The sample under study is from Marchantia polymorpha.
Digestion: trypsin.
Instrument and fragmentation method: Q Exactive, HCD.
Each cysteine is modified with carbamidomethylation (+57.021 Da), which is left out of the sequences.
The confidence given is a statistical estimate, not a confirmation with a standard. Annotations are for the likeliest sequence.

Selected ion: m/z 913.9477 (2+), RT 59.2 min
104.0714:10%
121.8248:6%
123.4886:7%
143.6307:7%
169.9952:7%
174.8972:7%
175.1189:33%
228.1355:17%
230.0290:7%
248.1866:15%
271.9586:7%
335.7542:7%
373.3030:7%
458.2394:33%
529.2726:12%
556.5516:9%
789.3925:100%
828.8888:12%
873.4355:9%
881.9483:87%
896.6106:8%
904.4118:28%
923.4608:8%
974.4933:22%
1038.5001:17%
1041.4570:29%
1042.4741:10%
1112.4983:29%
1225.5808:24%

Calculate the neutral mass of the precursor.
Subtract 1.00728 from the m/z and multiply the result by 2: 1825.881 Da.

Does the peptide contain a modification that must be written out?
Yes, this peptide carries oxidation on M4.

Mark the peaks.
y1 +R 175.1189, y4 +PAD 458.2394, y5 +A 529.2726, y7 +PY 789.3925, y8 +D 904.4118, y9 +H 1041.4570, y10 +A 1112.4983, y11 +I 1225.5808, y15++ 828.8888, b3 +GLG 228.1355, b9 923.4608, b10 +D 1038.5001, precursor-CH4SO++ 881.9483

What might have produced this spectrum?
GLGM(ox)QVIAHDPYAPADR, probability 99%

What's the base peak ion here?
You are looking at y7 at m/z 789.3925, which corresponds to the last 7 residues (PYAPADR), charge 1+.

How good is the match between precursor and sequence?
The m/z calculates to 913.9463, so the error is +1.5 ppm.